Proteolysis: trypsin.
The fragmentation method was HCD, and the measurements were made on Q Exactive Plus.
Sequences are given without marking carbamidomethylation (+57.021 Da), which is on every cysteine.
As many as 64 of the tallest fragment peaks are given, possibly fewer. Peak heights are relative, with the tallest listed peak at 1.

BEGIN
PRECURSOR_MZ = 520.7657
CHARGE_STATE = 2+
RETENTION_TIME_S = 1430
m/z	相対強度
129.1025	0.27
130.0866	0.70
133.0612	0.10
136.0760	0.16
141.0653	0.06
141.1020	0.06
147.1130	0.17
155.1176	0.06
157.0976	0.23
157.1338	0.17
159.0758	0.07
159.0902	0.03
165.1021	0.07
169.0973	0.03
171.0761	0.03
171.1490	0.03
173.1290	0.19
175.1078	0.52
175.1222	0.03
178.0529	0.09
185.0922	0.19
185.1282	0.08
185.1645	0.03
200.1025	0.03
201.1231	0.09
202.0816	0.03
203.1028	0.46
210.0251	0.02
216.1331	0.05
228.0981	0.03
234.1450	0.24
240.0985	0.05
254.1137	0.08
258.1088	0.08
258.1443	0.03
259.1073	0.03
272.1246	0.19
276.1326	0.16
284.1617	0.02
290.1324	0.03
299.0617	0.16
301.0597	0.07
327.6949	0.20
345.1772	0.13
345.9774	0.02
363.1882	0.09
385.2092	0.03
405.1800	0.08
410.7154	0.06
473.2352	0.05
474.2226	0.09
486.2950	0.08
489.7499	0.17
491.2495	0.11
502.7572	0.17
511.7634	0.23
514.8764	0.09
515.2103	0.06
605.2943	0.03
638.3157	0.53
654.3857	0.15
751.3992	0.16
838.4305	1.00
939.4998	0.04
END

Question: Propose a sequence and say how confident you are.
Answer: TTSIFQESK
Est. probability: 99%
Alternatives: n/a

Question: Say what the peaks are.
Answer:
838.4305	y7
130.0866	y1-NH3
638.3157	y5
175.1078	a2
203.1028	b2
129.1025	y1-H2O
234.1450	y2
511.7634	p-H2O(2+)
173.1290	internal SI-CO
272.1246	b3-H2O
185.0922	b2-H2O
147.1130	y1
751.3992	y6
276.1326	internal FQ
345.1772	y3-H2O
491.2495	y4
201.1231	internal SI
474.2226	y4-NH3
363.1882	y3
258.1088	internal QE
405.1800	internal FQE
410.7154	y7-H2O(2+)
473.2352	y4-H2O
240.0985	internal QE-H2O
216.1331	y2-H2O
385.2092	b4-H2O
290.1324	b3

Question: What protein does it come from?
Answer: Mitochondrial-processing peptidase subunit alpha-2 (mppA2, Q54F93), residues 11 to 19.

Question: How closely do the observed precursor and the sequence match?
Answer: Calculation gives m/z 520.7666, hence an error of -1.7 ppm.

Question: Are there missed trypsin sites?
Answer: The peptide contains none.